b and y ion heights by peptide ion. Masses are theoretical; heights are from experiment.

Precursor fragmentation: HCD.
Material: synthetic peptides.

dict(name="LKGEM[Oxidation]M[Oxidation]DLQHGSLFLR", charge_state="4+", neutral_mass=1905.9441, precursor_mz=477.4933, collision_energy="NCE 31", peak_list={
    144.605: (1, "y2++"),
    175.119: (33, "y1"),
    218.139: (6, "y3++"),
    277.161: (2, "y7+++"),
    288.147: (12, "b5++"),
    288.203: (30, "y2"),
    299.208: (2, "b3"),
    318.197: (5, "y5++"),
    357.542: (4, "y9+++"),
    361.664: (2, "b6++"),
    415.238: (74, "y7++"),
    419.178: (14, "b7++"),
    424.862: (1, "b11+++"),
    428.250: (6, "b4"),
    435.271: (40, "y3"),
    479.267: (10, "y8++"),
    493.908: (4, "y12+++"),
    535.809: (31, "y9++"),
    548.355: (15, "y4"),
    575.286: (9, "b5"),
    593.322: (63, "y10++"),
    598.627: (43, "y15+++"),
    608.278: (4, "b10++"),
    635.388: (33, "y5"),
    666.840: (17, "y11++"),
    680.305: (9, "b12++"),
    692.409: (100, "y6"),
    722.321: (1, "b6"),
    736.847: (3, "b13++"),
    740.358: (15, "y12++"),
    829.468: (57, "y7"),
    833.390: (14, "y14++"),
    837.348: (8, "b7"),
    957.526: (6, "y8"),
    1070.611: (4, "y9"),
    1185.637: (2, "y10")
})

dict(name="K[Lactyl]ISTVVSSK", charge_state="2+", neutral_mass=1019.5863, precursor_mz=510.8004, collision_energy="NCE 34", peak_list={
    147.113: (15, "y1"),
    234.145: (17, "y2"),
    314.207: (10, "b2"),
    321.177: (30, "y3"),
    401.239: (9, "b3"),
    420.245: (18, "y4"),
    502.287: (1, "b4"),
    519.314: (6, "y5"),
    601.356: (1, "b5"),
    620.361: (7, "y6"),
    707.393: (100, "y7"),
    820.477: (18, "y8")
})

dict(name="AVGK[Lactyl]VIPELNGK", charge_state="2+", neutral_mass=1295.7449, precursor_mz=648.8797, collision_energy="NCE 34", peak_list={
    147.113: (4, "y1"),
    171.113: (16, "b2"),
    204.134: (4, "y2"),
    228.134: (3, "b3"),
    318.177: (11, "y3"),
    329.182: (3, "y6++"),
    428.250: (16, "b4"),
    431.261: (13, "y4"),
    527.319: (7, "b5"),
    560.304: (2, "y5"),
    640.403: (1, "b6"),
    657.357: (100, "y6"),
    770.441: (39, "y7"),
    869.509: (28, "y8"),
    1069.625: (2, "y9"),
    1126.647: (11, "y10")
})

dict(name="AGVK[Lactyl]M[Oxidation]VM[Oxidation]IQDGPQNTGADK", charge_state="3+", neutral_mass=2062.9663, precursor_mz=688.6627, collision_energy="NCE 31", peak_list={
    129.066: (1, "b2"),
    147.113: (7, "y1"),
    167.092: (1, "y3++"),
    228.134: (1, "b3"),
    262.140: (2, "y2"),
    288.147: (1, "b5++"),
    303.148: (1, "y6++"),
    333.177: (100, "y3"),
    337.681: (1, "b6++"),
    367.177: (1, "y7++"),
    390.198: (2, "y4"),
    411.198: (5, "b7++"),
    415.704: (4, "y8++"),
    428.250: (2, "b4"),
    444.215: (39, "y9++"),
    491.246: (1, "y5"),
    605.289: (1, "y6"),
    666.320: (1, "b12++"),
    674.354: (5, "b6"),
    787.371: (2, "b14++"),
    821.390: (3, "b7"),
    830.400: (1, "y8"),
    887.422: (2, "y9"),
    1002.449: (3, "y10"),
    1062.532: (1, "b9"),
    1130.507: (1, "y11"),
    1243.591: (1, "y12")
})

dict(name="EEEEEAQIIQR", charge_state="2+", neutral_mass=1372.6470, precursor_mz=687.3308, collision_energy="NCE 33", peak_list={
    175.119: (43, "y1"),
    259.092: (69, "b2"),
    303.178: (45, "y2"),
    388.135: (18, "b3"),
    416.262: (67, "y3"),
    517.178: (4, "b4"),
    529.346: (58, "y4"),
    657.404: (64, "y5"),
    728.441: (100, "y6"),
    857.484: (79, "y7"),
    958.400: (3, "b8"),
    986.527: (57, "y8"),
    1115.569: (55, "y9")
})

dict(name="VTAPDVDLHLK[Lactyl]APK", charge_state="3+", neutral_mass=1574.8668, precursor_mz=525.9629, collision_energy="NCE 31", peak_list={
    147.113: (21, "y1"),
    201.123: (53, "b2"),
    244.166: (66, "y2"),
    315.203: (27, "y3"),
    383.235: (10, "y6++"),
    439.777: (25, "y7++"),
    484.240: (1, "b5"),
    497.290: (9, "y8++"),
    515.319: (23, "y4"),
    531.285: (9, "b10++"),
    546.824: (15, "y9++"),
    583.309: (4, "b6"),
    604.338: (20, "y10++"),
    628.403: (22, "y5"),
    652.864: (100, "y11++"),
    688.383: (66, "y12++"),
    698.336: (1, "b7"),
    738.906: (4, "y13++"),
    765.462: (28, "y6"),
    811.420: (1, "b8"),
    878.546: (21, "y7"),
    948.479: (1, "b9"),
    993.573: (24, "y8"),
    1061.563: (23, "b10"),
    1092.641: (6, "y9"),
    1207.668: (15, "y10"),
    1304.721: (3, "y11")
})

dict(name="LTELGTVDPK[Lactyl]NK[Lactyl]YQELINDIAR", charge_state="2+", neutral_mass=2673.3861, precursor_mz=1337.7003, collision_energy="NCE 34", peak_list={
    175.119: (28, "y1"),
    215.139: (18, "b2"),
    246.156: (16, "y2"),
    344.182: (30, "b3"),
    359.240: (37, "y3"),
    474.267: (13, "y4"),
    588.310: (48, "y5"),
    615.335: (8, "b6"),
    701.394: (26, "y6"),
    814.478: (30, "y7"),
    829.430: (5, "b8"),
    923.489: (19, "y14++"),
    943.521: (26, "y8"),
    1071.579: (32, "y9"),
    1234.643: (55, "y10"),
    1434.759: (22, "y11"),
    1548.802: (26, "y12"),
    1845.970: (100, "y14"),
    1960.997: (25, "y15")
})

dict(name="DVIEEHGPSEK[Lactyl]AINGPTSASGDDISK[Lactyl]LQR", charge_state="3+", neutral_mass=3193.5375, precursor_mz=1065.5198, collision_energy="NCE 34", peak_list={
    175.119: (57, "y1"),
    215.103: (16, "b2"),
    303.178: (22, "y2"),
    416.262: (20, "y3"),
    616.378: (12, "y4"),
    647.302: (14, "b11++"),
    703.410: (40, "y5"),
    816.494: (27, "y6"),
    931.521: (31, "y7"),
    1046.548: (19, "y8"),
    1103.569: (56, "y9"),
    1190.601: (100, "y10"),
    1261.638: (50, "y11"),
    1293.596: (23, "b11"),
    1348.670: (48, "y12"),
    1364.633: (52, "b12"),
    1449.718: (16, "y13"),
    1477.717: (25, "b13"),
    1546.771: (16, "y14"),
    1591.760: (20, "b14"),
    1603.792: (14, "y15"),
    1717.835: (14, "y16")
})